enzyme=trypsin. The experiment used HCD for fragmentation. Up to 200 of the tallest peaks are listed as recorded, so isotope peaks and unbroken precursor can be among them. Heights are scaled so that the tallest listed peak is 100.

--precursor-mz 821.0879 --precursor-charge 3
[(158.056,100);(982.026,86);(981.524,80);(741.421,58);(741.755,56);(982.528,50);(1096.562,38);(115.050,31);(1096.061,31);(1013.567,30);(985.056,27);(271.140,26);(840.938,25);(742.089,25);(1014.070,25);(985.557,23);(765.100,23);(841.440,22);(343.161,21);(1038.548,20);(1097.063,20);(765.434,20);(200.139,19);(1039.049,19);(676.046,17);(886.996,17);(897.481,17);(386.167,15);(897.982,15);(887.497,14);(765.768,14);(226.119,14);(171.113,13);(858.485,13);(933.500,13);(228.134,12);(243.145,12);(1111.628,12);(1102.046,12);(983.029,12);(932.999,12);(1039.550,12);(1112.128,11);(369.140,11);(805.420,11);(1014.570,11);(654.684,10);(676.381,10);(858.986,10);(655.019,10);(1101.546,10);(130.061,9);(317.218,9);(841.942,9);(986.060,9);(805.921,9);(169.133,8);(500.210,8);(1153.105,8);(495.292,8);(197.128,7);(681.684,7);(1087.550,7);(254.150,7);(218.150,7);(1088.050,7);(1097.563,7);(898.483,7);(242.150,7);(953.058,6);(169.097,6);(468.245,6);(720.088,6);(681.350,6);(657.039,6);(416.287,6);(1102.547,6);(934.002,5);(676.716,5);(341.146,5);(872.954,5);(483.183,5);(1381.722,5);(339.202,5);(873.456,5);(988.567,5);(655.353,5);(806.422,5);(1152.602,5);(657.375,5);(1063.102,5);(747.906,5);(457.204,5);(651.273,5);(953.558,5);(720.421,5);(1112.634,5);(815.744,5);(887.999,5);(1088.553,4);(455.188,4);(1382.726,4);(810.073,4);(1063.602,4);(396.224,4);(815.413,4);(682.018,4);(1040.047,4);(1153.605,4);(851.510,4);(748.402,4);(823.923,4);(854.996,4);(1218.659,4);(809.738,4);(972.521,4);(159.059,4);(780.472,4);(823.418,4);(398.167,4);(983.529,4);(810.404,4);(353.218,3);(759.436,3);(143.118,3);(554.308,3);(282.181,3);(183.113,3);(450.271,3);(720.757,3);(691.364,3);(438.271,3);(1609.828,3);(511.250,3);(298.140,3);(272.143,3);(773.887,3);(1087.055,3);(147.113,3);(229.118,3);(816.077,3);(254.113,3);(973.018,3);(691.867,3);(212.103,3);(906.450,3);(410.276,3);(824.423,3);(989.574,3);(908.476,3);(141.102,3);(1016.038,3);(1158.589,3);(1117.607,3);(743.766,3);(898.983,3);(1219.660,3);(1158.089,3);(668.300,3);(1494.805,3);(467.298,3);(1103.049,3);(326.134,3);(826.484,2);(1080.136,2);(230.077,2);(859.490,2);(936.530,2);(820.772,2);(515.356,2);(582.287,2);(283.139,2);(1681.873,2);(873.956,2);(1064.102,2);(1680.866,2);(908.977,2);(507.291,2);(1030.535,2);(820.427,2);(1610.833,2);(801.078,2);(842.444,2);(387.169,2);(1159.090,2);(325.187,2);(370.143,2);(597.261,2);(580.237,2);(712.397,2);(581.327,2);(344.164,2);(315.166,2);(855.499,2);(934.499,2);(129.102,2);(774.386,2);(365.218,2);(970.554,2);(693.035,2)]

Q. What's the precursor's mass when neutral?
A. 2460.242 Da, calculated as (m/z − 1.00728) × 3.

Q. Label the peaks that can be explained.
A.
b1: 158.056
y18²⁺ iso1: 982.026
y18²⁺: 981.524
y18²⁺ iso2: 982.528
y20²⁺ iso1: 1096.562
y20²⁺: 1096.061
b2: 271.140
y15²⁺: 840.938
y15²⁺ iso1: 841.440
internal IDN: 343.161
y19²⁺: 1038.548
y20²⁺ iso2: 1097.063
y2-H2O: 200.139
y19²⁺ iso1: 1039.049
y16²⁺: 897.481
b3: 386.167
y16²⁺ iso1: 897.982
internal VA: 171.113
y17²⁺ iso1: 933.500
internal QV: 228.134
a2: 243.145
y18²⁺ iso3: 983.029
y17²⁺: 932.999
y19²⁺ iso2: 1039.550
b3-NH3: 369.140
y14²⁺: 805.420
a1: 130.061
y3: 317.218
y15²⁺ iso2: 841.942
y14²⁺ iso1: 805.921
b4: 500.210
y21²⁺ iso1: 1153.105
y20-NH3²⁺: 1087.550
y2: 218.150
y20-NH3²⁺ iso1: 1088.050
y20²⁺ iso3: 1097.563
y16²⁺ iso2: 898.483
internal PA: 169.097
internal PALAD: 468.245
y4: 416.287
y17²⁺ iso2: 934.002
b4-NH3: 483.183
y12: 1381.722
y9: 988.567
y14²⁺ iso2: 806.422
y21²⁺: 1152.602
y13²⁺: 747.906
b6-NH3: 651.273
precursor-NH3³⁺ iso1: 815.744
y20-NH3²⁺ iso2: 1088.553
y12 iso1: 1382.726
internal NPAL: 396.224
precursor-NH3³⁺: 815.413
y19²⁺ iso3: 1040.047
y21²⁺ iso2: 1153.605
y8: 851.510
y13²⁺ iso1: 748.402
y11: 1218.659
y18-H2O²⁺: 972.521
b1 iso1: 159.059
y7: 780.472
internal DNPA: 398.167
internal PALA: 353.218
internal VA-CO: 143.118
internal PAL: 282.181
y12²⁺: 691.364
y14: 1609.828
b2 iso1: 272.143
y20-H2O²⁺: 1087.055
y1: 147.113
internal ID: 229.118
precursor-NH3³⁺ iso2: 816.077
b2-NH3: 254.113
y18-H2O²⁺ iso1: 973.018
y12²⁺ iso1: 691.867
internal NP: 212.103
y9 iso1: 989.574
internal PA-CO: 141.102
y10: 1117.607
y16²⁺ iso3: 898.983
y11 iso1: 1219.660
b6: 668.300
y13: 1494.805
internal DN: 230.077
y5: 515.356
internal NPA: 283.139
y15 iso1: 1681.873
y15: 1680.866
y14 iso1: 1610.833
y15²⁺ iso3: 842.444
b3 iso1: 387.169
b3-NH3 iso1: 370.143
b5: 597.261
b5-NH3: 580.237
internal PALADI: 581.327
internal IDN iso1: 344.164
y17²⁺ iso3: 934.499
y1-H2O: 129.102

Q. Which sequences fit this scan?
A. (+43.01)-NIDNPALADIYTEHAHQVVVAK
ID confidence: 99%

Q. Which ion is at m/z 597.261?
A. The peak at m/z 597.261 is b5: the first 5 residues (NIDNP), charge 1+.

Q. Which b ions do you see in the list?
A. b1, b2, b3, b4, b5 and b6.